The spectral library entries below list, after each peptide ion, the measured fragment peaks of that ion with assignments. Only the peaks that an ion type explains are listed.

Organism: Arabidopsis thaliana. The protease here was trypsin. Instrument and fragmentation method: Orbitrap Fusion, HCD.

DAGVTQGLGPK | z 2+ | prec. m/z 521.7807
<pre>
84.080 -> I=35 = imm(K-NH3)
86.096 -> I=119 = imm(L/I)
129.102 -> I=225 = y1-H2O
147.112 -> I=29 = y1
155.080 -> I=29 = internal-GP
157.097 -> I=75 = internal-GV
159.076 -> I=461 = a2
187.071 -> I=341 = b2
226.155 -> I=35 = y2-H2O
244.092 -> I=512 = b3
244.165 -> I=56 = y2
301.186 -> I=209 = y3
315.166 -> I=139 = a4
343.159 -> I=45 = b4
350.702 -> I=67 = y7 2+
419.743 -> I=88 = y9-H2O 2+
471.290 -> I=208 = y5
582.318 -> I=79 = y6-NH3
599.348 -> I=115 = y6
700.397 -> I=999 = y7
799.468 -> I=94 = y8
856.482 -> I=554 = y9
</pre>
Estimated probability: 99%